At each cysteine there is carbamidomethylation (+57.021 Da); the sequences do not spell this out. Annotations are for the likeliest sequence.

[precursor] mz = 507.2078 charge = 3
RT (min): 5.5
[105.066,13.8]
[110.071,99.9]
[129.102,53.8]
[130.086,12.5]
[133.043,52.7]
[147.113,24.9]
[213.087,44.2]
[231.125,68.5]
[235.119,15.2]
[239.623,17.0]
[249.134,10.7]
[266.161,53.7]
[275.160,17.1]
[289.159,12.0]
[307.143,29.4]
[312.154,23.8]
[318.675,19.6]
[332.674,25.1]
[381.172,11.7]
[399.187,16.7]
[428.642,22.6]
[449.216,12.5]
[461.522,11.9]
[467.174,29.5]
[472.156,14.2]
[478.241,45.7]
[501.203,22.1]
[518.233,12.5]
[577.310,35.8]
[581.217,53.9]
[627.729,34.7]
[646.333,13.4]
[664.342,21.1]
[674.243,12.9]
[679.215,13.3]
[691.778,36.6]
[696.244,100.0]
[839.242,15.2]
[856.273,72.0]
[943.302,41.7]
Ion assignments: H immonium at 110.071 | y1-H2O at 129.102 | y1-NH3 at 130.086 | C(cam) immonium at 133.043 | y1 at 147.113 | internal PD at 213.087 | internal HP at 235.119 | b4(2+) at 239.623 | b2-NH3 at 249.134 | b2 at 266.161 | b5(2+) at 289.159 | y2 at 307.143 | internal PDV at 312.154 | b6(2+) at 332.674 | internal PDVS at 399.187 | y6(2+) at 428.642 | internal HPDV at 449.216 | y3 at 467.174 | y7(2+) at 472.156 | b4 at 478.241 | prec-H2O(3+) at 501.203 | b5 at 577.310 | y4 at 581.217 | y10(2+) at 627.729 | b6-H2O at 646.333 | b6 at 664.342 | internal PDVSCD at 674.243 | y5-NH3 at 679.215 | y5 at 696.244 | y6-NH3 at 839.242 | y6 at 856.273 | y7 at 943.302
Interpretation: KHPDVSCDNCCK (99%)
PTMs: only the fixed ones; Molecular formula: C58H94N20O22S3; From protein: RecQ-like DNA helicase BLM (BLM, P54132); Residues: 1057-1068; Measured neutral mass: 1518.602 Da

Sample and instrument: The sample comes from Homo sapiens. Experimental condition: strain: U2OS; treatment: hydroxyurea; time: 24 h; extract: His10-SUMO-2 conjugate purification (denaturing). Protease used: trypsin. The fragmentation method was HCD.